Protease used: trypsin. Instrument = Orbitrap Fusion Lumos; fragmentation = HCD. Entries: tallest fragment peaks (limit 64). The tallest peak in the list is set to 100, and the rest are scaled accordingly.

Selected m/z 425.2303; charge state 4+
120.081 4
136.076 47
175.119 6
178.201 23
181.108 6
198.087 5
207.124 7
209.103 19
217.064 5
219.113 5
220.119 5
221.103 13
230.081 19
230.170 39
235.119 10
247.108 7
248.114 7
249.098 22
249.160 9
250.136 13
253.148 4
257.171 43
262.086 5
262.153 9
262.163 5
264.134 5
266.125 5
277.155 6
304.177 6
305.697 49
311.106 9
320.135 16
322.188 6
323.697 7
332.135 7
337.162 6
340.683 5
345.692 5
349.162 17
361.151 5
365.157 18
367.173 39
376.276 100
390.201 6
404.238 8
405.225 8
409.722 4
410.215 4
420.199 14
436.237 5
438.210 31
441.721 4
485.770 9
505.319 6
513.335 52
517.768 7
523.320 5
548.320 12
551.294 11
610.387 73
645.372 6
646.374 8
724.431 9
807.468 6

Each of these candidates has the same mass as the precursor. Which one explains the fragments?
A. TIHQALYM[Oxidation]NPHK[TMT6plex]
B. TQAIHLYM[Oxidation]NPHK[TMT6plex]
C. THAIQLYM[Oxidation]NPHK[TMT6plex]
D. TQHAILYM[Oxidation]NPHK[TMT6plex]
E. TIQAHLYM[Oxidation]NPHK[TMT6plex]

D, sequence TQHAILYM[Oxidation]NPHK[TMT6plex]. Ion matches (b and y): 9 for A, 9 for B, 9 for C, 11 for D and 9 for E.

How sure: 0.99
Assigned peaks:
| m/z | ion |
|---|---|
| 376.276 | y1 |
| 513.335 | y2 |
| 257.171 | y2^2 |
| 610.387 | y3 |
| 305.697 | y3^2 |
| 724.431 | y4 |
| 436.237 | y5^2 |
| 517.768 | y6^2 |
| 367.173 | b3 |
| 438.210 | b4 |
| 551.294 | b5 |
| 807.468 | y5-CH4SO |
| 404.238 | y5-CH4SO^2 |
| 485.770 | y6-CH4SO^2 |
| 349.162 | b3-H2O |
| 420.199 | b4-H2O |
| 646.374 | b6-H2O |
| 410.215 | a4 |
| 181.108 | int HA-CO |
| 207.124 | int PH-CO |
| 209.103 | int HA |
| 235.119 | int PH |
| 249.160 | int LY-CO |
| 262.086 | int M[Oxidation]N |
| 266.125 | int QH |
| 277.155 | int LY |
| 311.106 | int YM[Oxidation] |
| 322.188 | int HAI |
| 337.162 | int QHA |
| 136.076 | Y immonium |
| 230.170 | whole tag |